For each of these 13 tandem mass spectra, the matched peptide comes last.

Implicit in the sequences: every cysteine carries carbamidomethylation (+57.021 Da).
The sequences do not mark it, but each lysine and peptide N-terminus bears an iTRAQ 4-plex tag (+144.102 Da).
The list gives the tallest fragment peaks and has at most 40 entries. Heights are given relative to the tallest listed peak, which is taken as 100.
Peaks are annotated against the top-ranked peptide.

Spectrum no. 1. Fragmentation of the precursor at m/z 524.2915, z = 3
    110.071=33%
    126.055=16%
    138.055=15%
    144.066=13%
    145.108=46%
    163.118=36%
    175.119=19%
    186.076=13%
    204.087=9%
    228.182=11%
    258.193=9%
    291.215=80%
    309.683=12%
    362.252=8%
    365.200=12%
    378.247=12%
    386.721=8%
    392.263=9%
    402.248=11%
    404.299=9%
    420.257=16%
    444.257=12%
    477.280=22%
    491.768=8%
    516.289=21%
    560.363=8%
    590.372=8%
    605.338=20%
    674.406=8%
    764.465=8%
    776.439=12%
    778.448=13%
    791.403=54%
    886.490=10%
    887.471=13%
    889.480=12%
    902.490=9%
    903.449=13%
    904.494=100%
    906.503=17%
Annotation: y1 +K 291.215 | y2 +E 420.257 | y3 +G 477.280 | y4 +I 590.372 | y2-H2O 402.248 | b5-H2O²⁺ 365.200 | H immonium 110.071 | tag ion 145.108
Proposed sequence: VHQHTAYIGEK
How sure: fairly confident, 90%
Runners-up: none in contention
Protein match: Sperm microtubule inner protein 2 (Spmip2, A0A0G2JEB7)

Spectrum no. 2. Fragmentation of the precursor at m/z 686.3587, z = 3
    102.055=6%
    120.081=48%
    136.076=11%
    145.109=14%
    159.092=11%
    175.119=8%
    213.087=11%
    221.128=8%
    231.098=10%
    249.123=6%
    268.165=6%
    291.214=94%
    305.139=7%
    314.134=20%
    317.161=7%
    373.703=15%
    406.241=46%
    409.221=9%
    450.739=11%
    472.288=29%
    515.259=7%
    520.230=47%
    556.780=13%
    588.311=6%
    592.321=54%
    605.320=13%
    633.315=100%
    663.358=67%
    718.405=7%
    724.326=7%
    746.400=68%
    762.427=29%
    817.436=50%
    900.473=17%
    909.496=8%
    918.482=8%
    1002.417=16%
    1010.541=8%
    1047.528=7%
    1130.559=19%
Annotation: y1 +K 291.214 | y2 +D 406.241 | y3 +W 592.321 | y4 +A 663.358 | y5 +V 762.427 | y6 +F 909.496 | y7 +T 1010.541 | b1 +C 305.139 | b3 +SQ 520.230 | b4 +L 633.315 | b5 +L 746.400 | b6 +A 817.436 | b7 +T 918.482 | b8 +E 1047.528 | b7-H2O 900.473 | b9-H2O 1130.559 | a4 605.320 | a5 718.405 | internal-TE-H2O 213.087 | internal-TF-CO 221.128 | internal-TE 231.098 | internal-TF 249.123 | E immonium 102.055 | F immonium 120.081 | W immonium 159.092 | tag ion 145.109
Proposed sequence: CSQLLATETFVAWDK
How sure: confident, 99%
Runners-up: none in contention
Protein match: Four and a half LIM domains 4 (Fhl4, Q8CDC8)

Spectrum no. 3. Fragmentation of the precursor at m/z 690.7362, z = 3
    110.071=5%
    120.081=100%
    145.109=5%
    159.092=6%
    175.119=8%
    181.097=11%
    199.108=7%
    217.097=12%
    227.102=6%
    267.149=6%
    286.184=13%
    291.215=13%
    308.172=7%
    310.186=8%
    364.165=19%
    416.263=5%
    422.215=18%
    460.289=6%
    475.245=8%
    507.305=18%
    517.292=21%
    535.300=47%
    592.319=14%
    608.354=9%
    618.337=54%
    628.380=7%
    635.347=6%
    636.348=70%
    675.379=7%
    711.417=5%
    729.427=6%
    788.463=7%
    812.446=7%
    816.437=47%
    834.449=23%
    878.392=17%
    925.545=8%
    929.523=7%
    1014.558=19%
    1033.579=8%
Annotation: y1 +R 175.119 | y7 675.379 | y8 +I 788.463 | y10 +PE 1014.558 | b3 +LTT 460.289 | b5 +PA 628.380 | b6 +T 729.427 | b6-H2O 711.417 | b8-H2O 925.545 | tag ion 145.109
Proposed sequence: LTTPATLTLPEIAASGLTR
How sure: fairly confident, 90%
Runners-up: none in contention
Protein match: Protein rogdi homolog (Rogdi, Q3TDK6)

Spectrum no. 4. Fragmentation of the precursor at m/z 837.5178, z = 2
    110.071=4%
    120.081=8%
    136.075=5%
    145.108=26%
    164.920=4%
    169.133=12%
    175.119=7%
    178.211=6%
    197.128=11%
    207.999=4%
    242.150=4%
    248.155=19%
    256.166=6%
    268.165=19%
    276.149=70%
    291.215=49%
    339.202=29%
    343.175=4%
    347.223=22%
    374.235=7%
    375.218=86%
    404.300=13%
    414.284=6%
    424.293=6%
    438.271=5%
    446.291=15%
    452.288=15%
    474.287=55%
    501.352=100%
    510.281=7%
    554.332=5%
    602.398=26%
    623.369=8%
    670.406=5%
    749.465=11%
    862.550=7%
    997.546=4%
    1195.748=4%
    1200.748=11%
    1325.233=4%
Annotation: y1 +K 291.215 | y2 +L 404.300 | y3 +P 501.352 | y4 +T 602.398 | y5 +F 749.465 | y6 +L 862.550 | y10 1200.748 | b1 +M 276.149 | b2 +V 375.218 | b3 +V 474.287 | b5 +PV 670.406 | a1 248.155 | a2 347.223 | a3 446.291 | internal-VP-CO 169.133 | internal-VP 197.128 | internal-VAA 242.150 | internal-AAL 256.166 | internal-PVA 268.165 | internal-PVAA 339.202 | internal-PVAAL 452.288 | F immonium 120.081 | tag ion 145.108
Proposed sequence: MVVPVAALFTPLK
How sure: confident, 99%
Runners-up: none in contention
Protein match: Protein transport protein Sec23A (Sec23a, Q01405)

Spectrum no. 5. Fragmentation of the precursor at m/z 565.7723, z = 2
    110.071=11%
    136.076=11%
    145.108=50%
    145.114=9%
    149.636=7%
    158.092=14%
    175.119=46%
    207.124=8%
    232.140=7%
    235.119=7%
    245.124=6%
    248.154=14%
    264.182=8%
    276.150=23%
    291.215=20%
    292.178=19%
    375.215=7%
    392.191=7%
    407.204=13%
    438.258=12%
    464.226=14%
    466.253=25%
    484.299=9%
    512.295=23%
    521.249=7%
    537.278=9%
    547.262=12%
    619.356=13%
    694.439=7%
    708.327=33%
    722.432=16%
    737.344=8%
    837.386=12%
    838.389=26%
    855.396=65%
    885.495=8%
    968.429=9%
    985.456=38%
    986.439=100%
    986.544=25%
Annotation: y1 +R 175.119 | y8 708.327 | y9 +F 855.396 | b1 +M 276.150 | y1-NH3 158.092 | y2-NH3 245.124 | y9-H2O 837.386 | a1 248.154 | tag ion 145.108
Proposed sequence: MFGGSGTSSR
How sure: fairly confident, 90%
Runners-up: none in contention
Protein match: Vimentin (Vim, P20152)

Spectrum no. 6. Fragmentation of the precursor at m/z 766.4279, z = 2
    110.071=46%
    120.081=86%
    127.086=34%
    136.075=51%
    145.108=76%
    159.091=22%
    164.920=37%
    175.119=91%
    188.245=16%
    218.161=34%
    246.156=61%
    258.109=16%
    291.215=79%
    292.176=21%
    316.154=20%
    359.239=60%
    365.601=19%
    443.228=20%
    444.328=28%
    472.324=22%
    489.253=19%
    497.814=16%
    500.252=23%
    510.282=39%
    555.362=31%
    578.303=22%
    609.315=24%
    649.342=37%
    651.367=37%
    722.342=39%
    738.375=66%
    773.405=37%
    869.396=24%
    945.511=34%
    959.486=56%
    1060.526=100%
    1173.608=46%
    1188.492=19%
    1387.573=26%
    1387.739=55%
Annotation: y1 +R 175.119 | y7 773.405 | y8 +W 959.486 | y9 +T 1060.526 | y10 +L 1173.608 | b1 +T 246.156 | b2 +L 359.239 | b3 +L 472.324 | y10-H2O²⁺ 578.303 | b4-H2O 555.362 | a1 218.161 | a3 444.328 | H immonium 110.071 | F immonium 120.081 | W immonium 159.091 | tag ion 145.108
Proposed sequence: TLLTWGSLFGHR
How sure: confident, 99%
Runners-up: none in contention
Protein match: Solute carrier family 35 member E2A (Slc35e2a, Q8C811)

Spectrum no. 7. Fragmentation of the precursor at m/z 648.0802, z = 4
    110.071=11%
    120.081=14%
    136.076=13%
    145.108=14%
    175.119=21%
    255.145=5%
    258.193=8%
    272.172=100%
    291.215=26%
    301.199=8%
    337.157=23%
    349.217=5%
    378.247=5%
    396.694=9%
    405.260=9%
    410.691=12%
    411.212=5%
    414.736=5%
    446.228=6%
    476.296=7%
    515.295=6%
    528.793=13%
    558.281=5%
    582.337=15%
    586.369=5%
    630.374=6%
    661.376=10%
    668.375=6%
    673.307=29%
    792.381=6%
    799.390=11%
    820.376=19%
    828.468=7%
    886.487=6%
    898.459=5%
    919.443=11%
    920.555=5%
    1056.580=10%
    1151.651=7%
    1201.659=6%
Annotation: y1 +R 175.119 | y2 +P 272.172 | b2 +EH 411.212 | b3 +F 558.281 | b4 +D 673.307 | b4²⁺ 337.157 | b5 +F 820.376 | b5²⁺ 410.691 | b6 +V 919.443 | y2-NH3 255.145 | a5 792.381 | internal-PKPD 582.337 | H immonium 110.071 | F immonium 120.081 | tag ion 145.108
Proposed sequence: EHFDFVLTSEAVGCPKPDPR
How sure: fairly confident, 90%
Runners-up: none in contention
Protein match: Haloacid dehalogenase-like hydrolase domain-containing protein 3 (Hdhd3, Q9CYW4)

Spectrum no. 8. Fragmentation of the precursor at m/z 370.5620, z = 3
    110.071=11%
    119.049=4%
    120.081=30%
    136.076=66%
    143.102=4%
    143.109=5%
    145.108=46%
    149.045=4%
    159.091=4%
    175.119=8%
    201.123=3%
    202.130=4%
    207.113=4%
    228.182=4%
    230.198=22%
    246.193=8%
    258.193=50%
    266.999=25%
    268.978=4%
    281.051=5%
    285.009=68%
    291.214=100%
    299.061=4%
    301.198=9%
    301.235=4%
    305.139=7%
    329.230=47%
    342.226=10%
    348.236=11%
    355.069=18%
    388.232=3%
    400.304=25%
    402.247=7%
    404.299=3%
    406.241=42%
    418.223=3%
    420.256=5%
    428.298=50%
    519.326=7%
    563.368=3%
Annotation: y1 +K 291.214 | y2 +D 406.241 | y3 +I 519.326 | b1 +L 258.193 | b2 +A 329.230 | b3 +V 428.298 | y2-H2O 388.232 | a1 230.198 | a2 301.235 | a3 400.304 | Y immonium 136.076 | tag ion 145.108
Proposed sequence: LAVYIDK
How sure: fairly confident, 90%
Runners-up: none in contention
Protein match: Lamin-B1 (Lmnb1, P14733)

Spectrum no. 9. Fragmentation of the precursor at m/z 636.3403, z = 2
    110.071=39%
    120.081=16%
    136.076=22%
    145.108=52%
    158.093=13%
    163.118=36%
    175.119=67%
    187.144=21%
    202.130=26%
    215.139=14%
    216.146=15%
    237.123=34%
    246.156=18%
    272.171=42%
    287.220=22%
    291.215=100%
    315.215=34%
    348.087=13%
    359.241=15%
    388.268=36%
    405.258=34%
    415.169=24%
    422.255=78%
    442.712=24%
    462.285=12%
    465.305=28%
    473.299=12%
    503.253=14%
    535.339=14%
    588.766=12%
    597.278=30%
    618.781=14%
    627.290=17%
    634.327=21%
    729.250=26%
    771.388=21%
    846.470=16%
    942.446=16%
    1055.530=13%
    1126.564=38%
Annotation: y1 +K 291.215 | y2 +N 405.258 | y4 +ND 634.327 | y5 +H 771.388 | b1 +G 202.130 | b2 +I 315.215 | y3-NH3 503.253 | a2 287.220 | a3 473.299 | H immonium 110.071 | tag ion 145.108
Proposed sequence: GIWHNDNK
How sure: confident, 99%
Runners-up: none in contention

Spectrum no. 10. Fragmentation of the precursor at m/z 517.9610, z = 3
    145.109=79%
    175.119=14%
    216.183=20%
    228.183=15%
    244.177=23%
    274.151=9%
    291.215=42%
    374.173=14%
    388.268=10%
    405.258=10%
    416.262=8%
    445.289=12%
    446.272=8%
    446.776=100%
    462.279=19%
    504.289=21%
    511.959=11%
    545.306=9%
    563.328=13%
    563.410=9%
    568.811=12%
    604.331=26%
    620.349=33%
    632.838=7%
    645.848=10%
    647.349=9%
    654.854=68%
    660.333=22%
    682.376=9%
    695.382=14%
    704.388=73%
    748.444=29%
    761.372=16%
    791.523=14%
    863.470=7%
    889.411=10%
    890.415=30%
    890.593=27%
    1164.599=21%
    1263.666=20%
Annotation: y1 +K 291.215 | y2 +N 405.258 | y3 +G 462.279 | y4 +T 563.328 | y5 +G 620.349 | y6²⁺ +K 446.776 | y7²⁺ +D 504.289 | y8²⁺ +E 568.811 | y9²⁺ +A 604.331 | y10²⁺ +T 654.854 | b1 +V 244.177 | b3 +TA 416.262 | b4 +E 545.306 | b5 +D 660.333 | y10-H2O²⁺ 645.848 | a1 216.183 | a3 388.268 | precursor-H2O³⁺ 511.959 | tag ion 145.109
Proposed sequence: VTAEDKGTGNK
How sure: confident, 99%
Runners-up: none in contention
Protein match: Endoplasmic reticulum chaperone BiP (Hspa5, P20029)

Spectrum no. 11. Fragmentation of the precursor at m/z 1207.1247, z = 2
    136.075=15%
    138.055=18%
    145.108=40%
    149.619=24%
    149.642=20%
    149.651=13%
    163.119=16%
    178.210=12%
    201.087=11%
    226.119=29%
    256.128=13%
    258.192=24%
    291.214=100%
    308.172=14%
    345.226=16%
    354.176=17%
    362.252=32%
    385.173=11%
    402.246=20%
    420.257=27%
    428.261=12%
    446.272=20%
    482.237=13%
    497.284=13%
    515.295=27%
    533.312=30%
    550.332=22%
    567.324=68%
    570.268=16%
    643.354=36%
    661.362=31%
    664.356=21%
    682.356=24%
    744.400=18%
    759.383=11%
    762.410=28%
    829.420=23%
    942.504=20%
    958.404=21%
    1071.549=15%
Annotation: y1 +K 291.214 | y2 +E 420.257 | y3 +F 567.324 | y4 +D 682.356 | y5 +F 829.420 | y6 +L 942.504 | y7 +E 1071.549 | b1 +L 258.192 | b2 +S 345.226 | b3 +T 446.272 | b5 +SQ 661.362 | b6 +T 762.410 | y2-H2O 402.246 | b3-H2O 428.261 | b4-H2O 515.295 | b5-H2O 643.354 | b6-H2O 744.400 | internal-PQ 226.119 | internal-PQQ 354.176 | internal-PQQQ 482.237 | tag ion 145.108
Proposed sequence: LSTSQTPQQQVELFDFEK
How sure: confident, 99%
Runners-up: none in contention
Protein match: Carnitine O-palmitoyltransferase 1, liver isoform (Cpt1a, P97742)

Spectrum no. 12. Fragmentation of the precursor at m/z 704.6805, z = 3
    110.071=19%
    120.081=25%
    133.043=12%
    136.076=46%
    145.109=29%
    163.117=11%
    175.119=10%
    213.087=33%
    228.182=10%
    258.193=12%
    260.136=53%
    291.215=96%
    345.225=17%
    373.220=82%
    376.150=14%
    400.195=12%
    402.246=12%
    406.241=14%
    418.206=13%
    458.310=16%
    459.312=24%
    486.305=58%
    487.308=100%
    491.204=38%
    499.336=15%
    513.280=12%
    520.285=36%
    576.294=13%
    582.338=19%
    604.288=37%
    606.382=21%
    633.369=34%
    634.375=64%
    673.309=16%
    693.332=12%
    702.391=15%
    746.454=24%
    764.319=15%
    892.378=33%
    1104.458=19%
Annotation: y1 +K 291.215 | y2 +D 406.241 | y3 +N 520.285 | y4 +L 633.369 | y5 +L 746.454 | b3 +EGC 491.204 | b4 +I 604.288 | b5 +C 764.319 | b6 +Q 892.378 | b8 +PD 1104.458 | a4 576.294 | internal-PDY 376.150 | C(cam) immonium 133.043 | Y immonium 136.076 | tag ion 145.109
Proposed sequence: EGCICQPDYVLLNDK
How sure: confident, 99%
Runners-up: none in contention

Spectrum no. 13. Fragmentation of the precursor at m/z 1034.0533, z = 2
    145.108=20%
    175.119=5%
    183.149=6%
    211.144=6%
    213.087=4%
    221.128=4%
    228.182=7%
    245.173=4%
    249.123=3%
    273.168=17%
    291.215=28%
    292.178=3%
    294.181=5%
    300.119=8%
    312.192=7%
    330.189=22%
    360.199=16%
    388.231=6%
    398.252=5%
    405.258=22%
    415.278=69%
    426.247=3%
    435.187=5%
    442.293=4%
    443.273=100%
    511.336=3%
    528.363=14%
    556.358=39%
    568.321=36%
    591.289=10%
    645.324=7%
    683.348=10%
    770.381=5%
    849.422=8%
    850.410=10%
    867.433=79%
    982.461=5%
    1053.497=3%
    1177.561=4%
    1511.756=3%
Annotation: y1 +K 291.215 | y2 +N 405.258 | y3 +Y 568.321 | y4 +D 683.348 | y5 +S 770.381 | y6 +P 867.433 | y7 +D 982.461 | y8 +A 1053.497 | y12 1511.756 | b1 +Q 273.168 | b2 +G 330.189 | b3 +L 443.273 | b4 +L 556.358 | y2-NH3 388.231 | y6-H2O 849.422 | y6-NH3 850.410 | b3-NH3 426.247 | a1 245.173 | a3 415.278 | a4 528.363 | internal-LP-CO 183.149 | internal-LP 211.144 | internal-DP 213.087 | internal-TF-CO 221.128 | internal-TF 249.123 | internal-PLT-H2O 294.181 | internal-DPS 300.119 | internal-PLT 312.192 | internal-TFAD 435.187 | internal-PLTFAD 645.324 | tag ion 145.108
Proposed sequence: QGLLPLTFADPSDYNK
How sure: confident, 99%
Runners-up: none in contention
Protein match: Aconitate hydratase, mitochondrial (Aco2, Q99KI0)

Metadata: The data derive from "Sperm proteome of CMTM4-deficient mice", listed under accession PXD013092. Sample origin: Mus musculus. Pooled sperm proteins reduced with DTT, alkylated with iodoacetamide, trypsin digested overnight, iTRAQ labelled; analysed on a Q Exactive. Conditions of this sample: material: sperm; itraq mix: Cmtm4 knockout and wild type. Proteins were digested with trypsin. Instrument for these spectra: Q Exactive.